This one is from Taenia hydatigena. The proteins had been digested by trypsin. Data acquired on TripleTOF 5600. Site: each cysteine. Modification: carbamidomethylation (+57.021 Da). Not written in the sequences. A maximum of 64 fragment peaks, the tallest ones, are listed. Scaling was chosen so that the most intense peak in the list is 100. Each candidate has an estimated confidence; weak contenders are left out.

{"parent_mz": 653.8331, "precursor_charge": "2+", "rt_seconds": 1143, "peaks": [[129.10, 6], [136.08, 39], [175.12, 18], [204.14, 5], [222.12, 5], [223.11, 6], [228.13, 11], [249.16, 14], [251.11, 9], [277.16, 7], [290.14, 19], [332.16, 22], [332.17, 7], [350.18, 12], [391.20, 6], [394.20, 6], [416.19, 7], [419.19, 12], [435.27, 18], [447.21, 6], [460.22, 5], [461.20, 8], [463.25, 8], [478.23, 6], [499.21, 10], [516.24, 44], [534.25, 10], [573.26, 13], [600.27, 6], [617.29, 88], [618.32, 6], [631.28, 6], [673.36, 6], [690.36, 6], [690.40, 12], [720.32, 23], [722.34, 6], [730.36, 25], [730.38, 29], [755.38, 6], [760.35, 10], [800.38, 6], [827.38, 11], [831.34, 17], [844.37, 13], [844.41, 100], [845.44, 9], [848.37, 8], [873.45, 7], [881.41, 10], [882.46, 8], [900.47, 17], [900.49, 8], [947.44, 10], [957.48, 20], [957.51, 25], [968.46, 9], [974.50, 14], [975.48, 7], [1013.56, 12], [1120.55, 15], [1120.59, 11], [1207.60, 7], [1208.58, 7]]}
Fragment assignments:
175.12 → y1
290.14 → y2
419.19 → y3
516.24 → y4
617.29 → y5
730.38 → y6
844.41 → y7
957.51 → y8
1120.55 → y9
1207.60 → y10
350.18 → b3
463.25 → b4
690.40 → b6
499.21 → y4-NH3
600.27 → y5-NH3
827.38 → y7-NH3
332.16 → b3-H2O
673.36 → b6-NH3
228.13 → int IN
249.16 → int YI-CO
277.16 → int YI
391.20 → int YIN
478.23 → int SYIN
136.08 → imm(Y)
Peptide matches:
1. VSYINITPEDR - 0.99
Formula: C57H91N15O20; Calculated mass: 1305.6565 Da; Mass error: -3.7 ppm; Matched intensity: 57%; Bonds covered: 10 of 10; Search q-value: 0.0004; Residues the ladder does not order: none